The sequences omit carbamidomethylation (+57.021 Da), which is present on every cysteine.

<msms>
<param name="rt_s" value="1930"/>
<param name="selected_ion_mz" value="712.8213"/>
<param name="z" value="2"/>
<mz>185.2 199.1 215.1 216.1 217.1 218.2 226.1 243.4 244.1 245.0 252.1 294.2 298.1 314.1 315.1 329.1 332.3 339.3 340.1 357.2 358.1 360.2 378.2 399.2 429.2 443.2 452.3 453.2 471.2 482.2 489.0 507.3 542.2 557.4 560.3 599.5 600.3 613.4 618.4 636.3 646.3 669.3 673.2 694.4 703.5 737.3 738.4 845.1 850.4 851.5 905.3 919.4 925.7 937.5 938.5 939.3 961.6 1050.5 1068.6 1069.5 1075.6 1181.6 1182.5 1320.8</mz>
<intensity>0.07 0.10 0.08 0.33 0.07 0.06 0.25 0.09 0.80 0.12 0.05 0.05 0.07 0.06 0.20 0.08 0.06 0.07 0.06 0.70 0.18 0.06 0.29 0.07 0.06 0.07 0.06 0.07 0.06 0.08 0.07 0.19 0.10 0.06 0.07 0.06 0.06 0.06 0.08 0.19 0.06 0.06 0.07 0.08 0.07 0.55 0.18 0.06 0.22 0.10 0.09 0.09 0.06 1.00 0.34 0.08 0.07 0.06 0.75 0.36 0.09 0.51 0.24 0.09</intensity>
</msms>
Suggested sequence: NELMSLTEECAK
Probability: 0.99
Mods: only the fixed ones
Formula: C57H97N15O23S2
Precursor mass error: -3.0 ppm
Bond coverage: 9 of 11
Stretches of unproven order: N1-E2, A11-K12
Annotation: {"y8": 937.5, "b2": 244.1, "y9": 1068.6, "b3": 357.2, "y6": 737.3, "y10": 1181.6, "y9 isotope": 1069.5, "y8 isotope": 938.5, "a2": 216.1, "y3": 378.2, "b2-H2O": 226.1, "y10 isotope": 1182.5, "y7": 850.4, "y4": 507.3, "y5": 636.3, "y6 isotope": 738.4, "b3 isotope": 358.1, "y7 isotope": 851.5, "y8-H2O": 919.4, "b3-H2O": 339.3, "b4-NH3": 471.2, "y9-H2O": 1050.5, "y2": 218.2, "b5-H2O": 557.4}

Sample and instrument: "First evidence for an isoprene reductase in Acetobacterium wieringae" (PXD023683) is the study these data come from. Sample details: organism: enrichment culture (Acetobacterium wieringae and Comamonas sp.); material: cells; medium: H2/bicarbonate minimal medium; treatment: isoprene; time: 10 days. Protease used: trypsin. MS2 spectra: HCD, acquired on Orbitrap Fusion Lumos. The fragment scans are low resolution (about ±0.5 m/z).